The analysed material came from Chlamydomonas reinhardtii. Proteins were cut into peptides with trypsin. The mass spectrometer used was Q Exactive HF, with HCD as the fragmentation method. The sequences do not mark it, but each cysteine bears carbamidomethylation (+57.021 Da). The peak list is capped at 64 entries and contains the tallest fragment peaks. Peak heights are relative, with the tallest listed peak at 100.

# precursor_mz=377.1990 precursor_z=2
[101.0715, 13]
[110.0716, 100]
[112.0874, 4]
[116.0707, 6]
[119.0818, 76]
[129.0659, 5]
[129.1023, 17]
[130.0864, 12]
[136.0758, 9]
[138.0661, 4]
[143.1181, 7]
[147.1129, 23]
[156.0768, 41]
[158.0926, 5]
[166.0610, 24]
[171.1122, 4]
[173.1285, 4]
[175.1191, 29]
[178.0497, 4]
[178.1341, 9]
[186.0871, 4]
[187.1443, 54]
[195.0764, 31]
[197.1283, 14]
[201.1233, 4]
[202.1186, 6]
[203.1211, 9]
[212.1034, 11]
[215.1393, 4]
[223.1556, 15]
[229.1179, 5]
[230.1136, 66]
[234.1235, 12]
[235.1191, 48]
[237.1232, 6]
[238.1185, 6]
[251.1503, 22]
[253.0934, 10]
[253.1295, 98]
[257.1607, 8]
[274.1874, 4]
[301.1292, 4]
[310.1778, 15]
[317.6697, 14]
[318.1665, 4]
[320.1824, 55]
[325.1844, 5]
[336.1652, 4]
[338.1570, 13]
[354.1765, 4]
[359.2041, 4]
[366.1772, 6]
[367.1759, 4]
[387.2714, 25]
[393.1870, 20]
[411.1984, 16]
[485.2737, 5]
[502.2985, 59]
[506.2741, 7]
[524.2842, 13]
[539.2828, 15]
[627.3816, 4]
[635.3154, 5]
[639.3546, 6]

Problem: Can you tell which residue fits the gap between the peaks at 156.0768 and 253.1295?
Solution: The distance between the peaks is 97.0527, which fits the residue mass of proline (P), 97.0528.

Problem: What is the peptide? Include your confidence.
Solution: TQIGTPH
Confidence in the match: 0.99
Runners-up: none

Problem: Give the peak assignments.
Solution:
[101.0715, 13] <imm. Q>
[110.0716, 100] <imm. H>
[112.0874, 4] <?>
[116.0707, 6] <?>
[119.0818, 76] <?>
[129.0659, 5] <?>
[129.1023, 17] <?>
[130.0864, 12] <?>
[136.0758, 9] <?>
[138.0661, 4] <y1-H2O>
[143.1181, 7] <?>
[147.1129, 23] <?>
[156.0768, 41] <y1>
[158.0926, 5] <?>
[166.0610, 24] <?>
[171.1122, 4] <?>
[173.1285, 4] <?>
[175.1191, 29] <?>
[178.0497, 4] <?>
[178.1341, 9] <?>
[186.0871, 4] <?>
[187.1443, 54] <?>
[195.0764, 31] <?>
[197.1283, 14] <?>
[201.1233, 4] <?>
[202.1186, 6] <a2>
[203.1211, 9] <?>
[212.1034, 11] <b2-H2O>
[215.1393, 4] <?>
[223.1556, 15] <?>
[229.1179, 5] <?>
[230.1136, 66] <b2>
[234.1235, 12] <?>
[235.1191, 48] <y2-H2O>
[237.1232, 6] <?>
[238.1185, 6] <?>
[251.1503, 22] <?>
[253.0934, 10] <?>
[253.1295, 98] <y2>
[257.1607, 8] <?>
[274.1874, 4] <?>
[301.1292, 4] <?>
[310.1778, 15] <?>
[317.6697, 14] <y6-H2O++>
[318.1665, 4] <?>
[320.1824, 55] <?>
[325.1844, 5] <b3-H2O>
[336.1652, 4] <y3-H2O>
[338.1570, 13] <?>
[354.1765, 4] <y3>
[359.2041, 4] <?>
[366.1772, 6] <?>
[367.1759, 4] <?>
[387.2714, 25] <?>
[393.1870, 20] <y4-H2O>
[411.1984, 16] <y4>
[485.2737, 5] <?>
[502.2985, 59] <?>
[506.2741, 7] <y5-H2O>
[524.2842, 13] <y5>
[539.2828, 15] <?>
[627.3816, 4] <?>
[635.3154, 5] <y6-NH3>
[639.3546, 6] <?>

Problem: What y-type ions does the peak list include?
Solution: y1, y2, y3, y4 and y5.